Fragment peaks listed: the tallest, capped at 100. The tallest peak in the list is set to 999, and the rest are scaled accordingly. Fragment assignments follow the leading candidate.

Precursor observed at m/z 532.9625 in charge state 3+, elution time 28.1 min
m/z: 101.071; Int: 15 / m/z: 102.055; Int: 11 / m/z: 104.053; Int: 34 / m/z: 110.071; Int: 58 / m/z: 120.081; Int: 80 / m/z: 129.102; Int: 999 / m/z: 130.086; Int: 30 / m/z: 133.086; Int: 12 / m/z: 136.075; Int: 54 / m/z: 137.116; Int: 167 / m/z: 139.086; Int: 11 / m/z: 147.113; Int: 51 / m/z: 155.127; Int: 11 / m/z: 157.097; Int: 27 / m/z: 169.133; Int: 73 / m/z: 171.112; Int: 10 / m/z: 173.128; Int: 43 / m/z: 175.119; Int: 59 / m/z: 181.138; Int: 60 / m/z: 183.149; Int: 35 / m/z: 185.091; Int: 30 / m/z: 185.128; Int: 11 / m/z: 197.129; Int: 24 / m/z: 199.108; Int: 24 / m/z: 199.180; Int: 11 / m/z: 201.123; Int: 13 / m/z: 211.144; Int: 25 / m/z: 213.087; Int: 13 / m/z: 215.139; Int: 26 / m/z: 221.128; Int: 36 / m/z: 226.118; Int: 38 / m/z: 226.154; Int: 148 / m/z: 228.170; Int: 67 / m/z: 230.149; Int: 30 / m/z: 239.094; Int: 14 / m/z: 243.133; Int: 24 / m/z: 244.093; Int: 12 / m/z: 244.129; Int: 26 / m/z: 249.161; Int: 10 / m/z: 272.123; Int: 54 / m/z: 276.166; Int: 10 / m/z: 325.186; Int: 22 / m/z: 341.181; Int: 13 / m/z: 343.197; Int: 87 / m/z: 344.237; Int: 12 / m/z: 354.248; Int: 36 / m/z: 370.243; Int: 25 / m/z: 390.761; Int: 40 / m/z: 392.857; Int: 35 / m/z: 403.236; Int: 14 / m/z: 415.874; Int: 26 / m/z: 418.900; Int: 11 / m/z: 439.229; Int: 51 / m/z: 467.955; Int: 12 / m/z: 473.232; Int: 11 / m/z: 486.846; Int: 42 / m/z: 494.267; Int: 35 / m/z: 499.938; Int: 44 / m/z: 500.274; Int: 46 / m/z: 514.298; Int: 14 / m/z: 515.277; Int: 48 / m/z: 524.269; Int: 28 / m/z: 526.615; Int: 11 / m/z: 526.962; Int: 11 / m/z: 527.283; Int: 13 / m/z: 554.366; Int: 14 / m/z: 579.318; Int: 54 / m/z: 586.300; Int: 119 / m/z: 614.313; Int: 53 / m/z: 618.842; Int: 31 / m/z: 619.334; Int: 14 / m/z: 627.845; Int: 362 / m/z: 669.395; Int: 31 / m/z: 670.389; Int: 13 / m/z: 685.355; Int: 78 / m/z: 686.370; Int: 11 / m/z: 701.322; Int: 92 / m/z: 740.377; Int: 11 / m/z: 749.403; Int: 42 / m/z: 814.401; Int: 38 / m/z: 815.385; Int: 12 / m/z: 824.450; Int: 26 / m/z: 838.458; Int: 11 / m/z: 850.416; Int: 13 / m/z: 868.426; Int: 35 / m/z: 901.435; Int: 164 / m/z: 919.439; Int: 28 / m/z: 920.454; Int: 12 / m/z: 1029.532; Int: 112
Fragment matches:
175.119 → y1 +R
276.166 → y2 +T
439.229 → y3 +Y
586.300 → y4 +F
701.322 → y5 +D
814.401 → y6 +L
901.435 → y7 +S
1029.532 → y8 +K
579.318 → y9++ +K
627.845 → y10++ +P
418.900 → y10+++
685.355 → y11++ +D
749.403 → y12++ +K
499.938 → y12+++
228.170 → b2 +VK
343.197 → b3 +D
618.842 → y10-H2O++
619.334 → y10-NH3++
211.144 → b2-NH3
325.186 → b3-H2O
526.962 → p-H2O+++
527.283 → p-NH3+++
341.181 → int(KDP)
354.248 → int(PKK)
554.366 → int(PKKSL)
669.395 → int(PKKSLD)
120.081 → immonium F
136.075 → immonium Y
500.274 → y12+++ isotope
Top candidate: VKDPKKSLDFYTR
Assignment confidence: near certain
Could also be: none close
Modifications: none; Formula: C73H117N19O21; Calculated monoisotopic mass: 1595.8671 Da; Bonds covered: 12 of 12; Source protein: Lactoylglutathione lyase (GLO1, Q04760); Position in protein: 39-51; Organism: Homo sapiens; Precursor neutral mass: 1595.866 Da

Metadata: The sample originates from Homo sapiens. Recorded for this sample: material: cell lysate; method: SILAC, Q Exactive; silac pair: MCF-10A vs MCF-7. For digestion, trypsin was used. Dissociation method: HCD.